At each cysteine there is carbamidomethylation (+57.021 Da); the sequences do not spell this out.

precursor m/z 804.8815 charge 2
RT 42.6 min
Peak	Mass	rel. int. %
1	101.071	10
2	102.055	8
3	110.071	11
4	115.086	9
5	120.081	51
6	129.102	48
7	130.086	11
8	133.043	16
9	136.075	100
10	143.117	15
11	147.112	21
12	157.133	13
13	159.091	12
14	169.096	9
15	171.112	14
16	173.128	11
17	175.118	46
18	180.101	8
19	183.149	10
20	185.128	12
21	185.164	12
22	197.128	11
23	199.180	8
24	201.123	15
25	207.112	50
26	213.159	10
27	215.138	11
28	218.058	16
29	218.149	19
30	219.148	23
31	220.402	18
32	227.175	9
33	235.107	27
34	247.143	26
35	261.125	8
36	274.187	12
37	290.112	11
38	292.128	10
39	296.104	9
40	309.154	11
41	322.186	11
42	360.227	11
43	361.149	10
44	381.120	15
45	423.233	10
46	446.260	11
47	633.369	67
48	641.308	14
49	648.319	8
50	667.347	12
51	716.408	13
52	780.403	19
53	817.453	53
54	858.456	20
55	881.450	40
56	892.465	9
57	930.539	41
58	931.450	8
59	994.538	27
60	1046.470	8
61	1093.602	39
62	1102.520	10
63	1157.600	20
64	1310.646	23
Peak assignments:
mz,ion
120.081,F immonium
133.043,C(cam) immonium
136.075,Y immonium
175.118,y1
207.112,a2
235.107,b2
292.128,b3
322.186,y2
381.120,int(YGC)
423.233,y3
633.369,y5
716.408,y6-CH4SO
780.403,y6
817.453,y7-CH4SO
881.450,y7
930.539,y8-CH4SO
994.538,y8
1093.602,y9-CH4SO
1157.600,y9
1310.646,y11-CH4SO
Candidate peptides: {"AYGCYLTM[+15.9949]PLTFR": "99%"}
PTMs: oxidation on M8 | Chemical formula: C73H109N17O20S2 | Calculated mass: 1607.7476 Da | Mass error: +0.5 ppm | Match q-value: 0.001 | Residues whose order the peaks leave open: A1-Y2, P9-L10

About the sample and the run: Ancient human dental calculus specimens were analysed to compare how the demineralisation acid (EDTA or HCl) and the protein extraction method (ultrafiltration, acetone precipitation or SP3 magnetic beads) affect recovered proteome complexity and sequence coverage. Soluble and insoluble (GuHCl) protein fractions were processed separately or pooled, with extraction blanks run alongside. The sample was digested using trypsin.